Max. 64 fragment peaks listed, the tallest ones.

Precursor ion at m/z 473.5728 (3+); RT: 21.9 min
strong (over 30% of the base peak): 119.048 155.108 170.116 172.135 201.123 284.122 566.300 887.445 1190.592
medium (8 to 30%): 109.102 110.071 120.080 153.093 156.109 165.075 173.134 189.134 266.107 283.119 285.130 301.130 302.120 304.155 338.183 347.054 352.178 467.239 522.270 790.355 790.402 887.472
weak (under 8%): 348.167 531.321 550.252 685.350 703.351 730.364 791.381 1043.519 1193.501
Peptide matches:
* DIFGVPSHVEYR, almost certain
PTMs: none
Elemental formula: C65H95N17O19
Calculated monoisotopic mass: 1417.6990 Da
Error: -1.7 ppm
Bond coverage: 6 of 11
Observed mass: 1417.697 Da
Explained peaks: 338.18 = y2, 566.30 = y4, 703.35 = y5, 352.18 = y5^2, 887.45 = y7, 1043.52 = y9, 522.27 = y9^2, 1190.59 = y10, 685.35 = y5-H2O, 201.12 = a2, 110.07 = H immonium, 120.08 = F immonium

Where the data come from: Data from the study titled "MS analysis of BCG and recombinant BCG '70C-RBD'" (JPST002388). The sample: organism: Mycobacterium bovis BCG; medium: Sauton medium; extract: SDS-PAGE gel band, in-gel trypsin digest. The digest was prepared with trypsin. Instrument of acquisition: TripleTOF 5600.